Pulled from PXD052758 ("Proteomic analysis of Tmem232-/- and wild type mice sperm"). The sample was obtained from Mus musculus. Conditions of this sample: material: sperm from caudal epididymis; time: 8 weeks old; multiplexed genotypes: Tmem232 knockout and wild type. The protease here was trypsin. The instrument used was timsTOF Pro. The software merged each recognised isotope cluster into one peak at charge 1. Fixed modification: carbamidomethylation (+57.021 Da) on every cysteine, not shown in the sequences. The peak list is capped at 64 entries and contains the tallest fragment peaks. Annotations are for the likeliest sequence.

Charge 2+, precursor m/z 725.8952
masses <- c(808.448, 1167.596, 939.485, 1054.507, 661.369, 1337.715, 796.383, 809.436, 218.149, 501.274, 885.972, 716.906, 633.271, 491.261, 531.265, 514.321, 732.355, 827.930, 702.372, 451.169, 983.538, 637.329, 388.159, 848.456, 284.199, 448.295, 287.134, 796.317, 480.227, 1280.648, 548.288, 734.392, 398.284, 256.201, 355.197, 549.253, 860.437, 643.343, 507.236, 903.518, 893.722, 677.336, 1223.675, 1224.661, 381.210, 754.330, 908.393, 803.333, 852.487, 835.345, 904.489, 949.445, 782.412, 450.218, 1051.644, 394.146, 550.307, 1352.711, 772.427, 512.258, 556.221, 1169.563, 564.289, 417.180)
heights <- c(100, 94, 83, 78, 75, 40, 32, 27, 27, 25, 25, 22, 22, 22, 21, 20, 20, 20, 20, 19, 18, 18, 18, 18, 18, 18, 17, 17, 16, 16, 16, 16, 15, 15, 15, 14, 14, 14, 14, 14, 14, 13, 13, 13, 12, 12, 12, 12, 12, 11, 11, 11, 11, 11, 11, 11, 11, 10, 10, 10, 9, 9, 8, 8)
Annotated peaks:
| m/z | ion |
|---|---|
| 218.15 | y2 |
| 491.26 | y4 |
| 548.29 | y5 |
| 661.37 | y6 |
| 808.45 | y7 |
| 939.49 | y8 |
| 1054.51 | y9 |
| 1167.60 | y10 |
| 1337.72 | y12 |
| 284.20 | b3 |
| 643.34 | b6 |
| 903.52 | b8 |
| 531.27 | y5-NH3 |
| 256.20 | a3 |
| 394.15 | internal DMF |
Peptide: LGILDMFLGCIAK [near certain]
Elemental formula: C66H111N15O17S2 | Monoisotopic mass: 1449.7724 Da | Explained intensity: 45% | Species: Mus musculus | Order taken from the database: G2-I3, C10-I11, A12-K13